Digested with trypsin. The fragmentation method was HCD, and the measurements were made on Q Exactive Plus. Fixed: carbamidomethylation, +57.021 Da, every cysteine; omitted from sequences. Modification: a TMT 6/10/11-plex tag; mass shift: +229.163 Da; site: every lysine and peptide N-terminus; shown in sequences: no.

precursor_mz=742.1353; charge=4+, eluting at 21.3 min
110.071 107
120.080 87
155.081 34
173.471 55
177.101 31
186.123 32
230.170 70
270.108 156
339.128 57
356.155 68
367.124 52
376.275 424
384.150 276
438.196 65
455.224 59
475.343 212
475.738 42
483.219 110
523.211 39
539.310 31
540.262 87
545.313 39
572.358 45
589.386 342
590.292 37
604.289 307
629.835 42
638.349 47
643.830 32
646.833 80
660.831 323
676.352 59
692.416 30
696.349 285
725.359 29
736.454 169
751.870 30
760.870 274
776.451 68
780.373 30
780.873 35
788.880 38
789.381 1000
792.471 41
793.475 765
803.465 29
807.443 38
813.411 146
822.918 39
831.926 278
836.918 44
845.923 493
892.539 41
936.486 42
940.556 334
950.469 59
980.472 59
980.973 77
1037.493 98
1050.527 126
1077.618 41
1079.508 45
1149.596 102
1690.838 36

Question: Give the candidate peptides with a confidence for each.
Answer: SVEMHHEQLAEGLPGDNVGFNVK [0.99]

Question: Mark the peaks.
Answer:
110.071  imm. H
120.080  imm. F
155.081  PG internal
230.170  tag ion
270.108  PGD internal
376.275  y1
384.150  PGDN internal
475.343  y2
475.738  b6++
483.219  PGDNV internal
540.262  b7++
545.313  b3
572.358  y3-NH3
589.386  y3
604.289  b8++
629.835  y10-NH3++
638.349  y10++
660.831  b9++
676.352  b4
696.349  b10++
736.454  y4
751.870  b11-H2O++
760.870  b11++
776.451  y5-NH3
780.373  b12-H2O++
780.873  b12-NH3++
789.381  b12++
793.475  y5
813.411  b5
836.918  b13-H2O++
845.923  b13++
892.539  y6
950.469  b6
980.472  b16++
980.973  b16++ isotope
1037.493  b17++
1079.508  b7
1690.838  b13
Probably mixed in: TYVVDENVHPQTINVLR/3 at m/z 742.74, with b4 692.416, b5 807.443, b6 936.486, y8 940.556, b7 1050.527, y9 1077.618, b8 1149.596